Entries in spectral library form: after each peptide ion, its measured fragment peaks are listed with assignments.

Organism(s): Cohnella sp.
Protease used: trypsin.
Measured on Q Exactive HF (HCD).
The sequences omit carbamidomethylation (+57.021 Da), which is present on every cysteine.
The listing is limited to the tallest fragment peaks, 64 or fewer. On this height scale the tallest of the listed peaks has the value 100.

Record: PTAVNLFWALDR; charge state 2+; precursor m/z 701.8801
105.144 -- 4
110.072 -- 4
120.081 -- 19 <immonium F>
129.103 -- 6
133.061 -- 6
133.086 -- 37
136.076 -- 15
139.076 -- 5
139.087 -- 14
147.113 -- 6
156.103 -- 9
159.092 -- 4 <immonium W>
160.370 -- 3
171.113 -- 27 <a2+>
173.093 -- 4 <internal TA>
175.120 -- 22 <y1+>
177.113 -- 17
178.054 -- 4
181.098 -- 15 <b2-H2O+>
183.150 -- 3
199.107 -- 24 <b2+>
200.128 -- 100
201.112 -- 16
210.026 -- 4
227.128 -- 4
244.156 -- 5
245.137 -- 18
249.160 -- 7
252.134 -- 21 <b3-H2O+>
263.140 -- 5
270.146 -- 34 <b3+>
272.161 -- 4 <internal TAV>
289.164 -- 24
290.145 -- 4 <y2+>
303.521 -- 37
332.209 -- 4
333.192 -- 13
341.219 -- 23 <a4+>
369.214 -- 15 <b4+>
377.221 -- 7
466.230 -- 11 <b5-NH3+>
474.267 -- 12 <y4+>
475.193 -- 13
483.261 -- 6 <b5+>
497.210 -- 4
497.708 -- 9
556.748 -- 6
568.342 -- 3 <a6+>
579.319 -- 3 <b6-NH3+>
596.343 -- 5 <b6+>
635.763 -- 6
660.348 -- 25 <y5+>
661.360 -- 5
807.414 -- 36 <y6+>
817.414 -- 4
920.494 -- 20 <y7+>
940.437 -- 3
974.541 -- 3
1034.541 -- 54 <y8+>
1133.614 -- 18 <y9+>
1145.571 -- 4
1204.652 -- 31 <y10+>
1287.737 -- 3
1305.696 -- 20 <y11+>
P(correct): 99%